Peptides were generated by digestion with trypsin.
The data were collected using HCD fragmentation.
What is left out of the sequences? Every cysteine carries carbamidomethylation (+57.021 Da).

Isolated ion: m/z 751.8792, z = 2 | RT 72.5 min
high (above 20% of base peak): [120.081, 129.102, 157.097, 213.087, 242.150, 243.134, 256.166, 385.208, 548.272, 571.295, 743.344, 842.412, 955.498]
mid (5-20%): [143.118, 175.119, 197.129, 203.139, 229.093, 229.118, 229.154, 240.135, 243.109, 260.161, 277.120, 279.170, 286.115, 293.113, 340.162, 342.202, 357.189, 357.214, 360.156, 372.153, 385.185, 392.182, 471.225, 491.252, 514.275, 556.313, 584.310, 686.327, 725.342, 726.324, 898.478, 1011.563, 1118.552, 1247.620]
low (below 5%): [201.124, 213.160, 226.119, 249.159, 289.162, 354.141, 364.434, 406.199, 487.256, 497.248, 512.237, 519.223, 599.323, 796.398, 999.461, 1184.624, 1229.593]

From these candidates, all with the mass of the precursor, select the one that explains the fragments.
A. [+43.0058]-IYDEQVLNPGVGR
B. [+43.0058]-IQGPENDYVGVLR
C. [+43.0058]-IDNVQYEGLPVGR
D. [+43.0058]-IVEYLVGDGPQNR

Answer: D

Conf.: 90%
Peak assignments:
- b3, 385.21
- y5, 571.30
- y7, 743.34
- y8, 842.41
- b2, 256.17
- b4, 548.27
- b1, 157.10
- a1, 129.10
- y9, 955.50
- internal-VE, 229.12
- internal-VEY, 392.18
- y4, 514.28
- y10, 1118.55
- y6, 686.33
- internal-QN, 243.11
- y1, 175.12
- a3, 357.21
- y7-NH3, 726.32
- internal-EY, 293.11
- internal-PQN, 340.16
- internal-LV, 213.16
- y4-NH3, 497.25
- internal-VE-CO, 201.12
- y11-H2O, 1229.59
- internal-PQ, 226.12
- internal-EYL, 406.20
- y2, 289.16